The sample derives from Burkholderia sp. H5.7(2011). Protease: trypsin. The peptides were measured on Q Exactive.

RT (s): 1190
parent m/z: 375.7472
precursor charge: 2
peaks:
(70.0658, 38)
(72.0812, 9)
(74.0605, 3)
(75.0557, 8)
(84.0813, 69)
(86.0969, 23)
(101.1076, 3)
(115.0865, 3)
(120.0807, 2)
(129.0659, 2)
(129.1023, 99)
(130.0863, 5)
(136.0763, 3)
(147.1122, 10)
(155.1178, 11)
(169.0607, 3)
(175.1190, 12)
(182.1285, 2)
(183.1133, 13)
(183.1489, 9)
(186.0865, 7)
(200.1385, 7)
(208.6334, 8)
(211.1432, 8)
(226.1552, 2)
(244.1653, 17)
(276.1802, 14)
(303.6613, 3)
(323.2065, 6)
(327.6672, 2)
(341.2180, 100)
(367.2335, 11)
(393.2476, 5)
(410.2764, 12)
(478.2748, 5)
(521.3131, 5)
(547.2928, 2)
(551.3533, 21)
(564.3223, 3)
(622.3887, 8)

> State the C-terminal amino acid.
Lysine, written K.

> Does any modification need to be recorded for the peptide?
The answer is no.

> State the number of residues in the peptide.
The peptide is 7 residues long.

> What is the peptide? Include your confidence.
KAPLPPK [0.99]

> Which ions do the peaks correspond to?
70.07: immonium P, 84.08: immonium K-NH3, 86.10: immonium L/I, 101.11: a1, 129.10: y1-H2O, 130.09: y1-NH3, 147.11: y1, 182.13: b2-H2O, 183.11: b2-NH3, 183.15: int PL-CO, 200.14: b2, 211.14: int PL, 226.16: y2-H2O, 244.17: y2, 276.18: y5 2+, 323.21: y3-H2O, 341.22: y3, 367.23: precursor-NH3 2+, 393.25: b4-NH3, 410.28: b4, 551.35: y5, 622.39: y6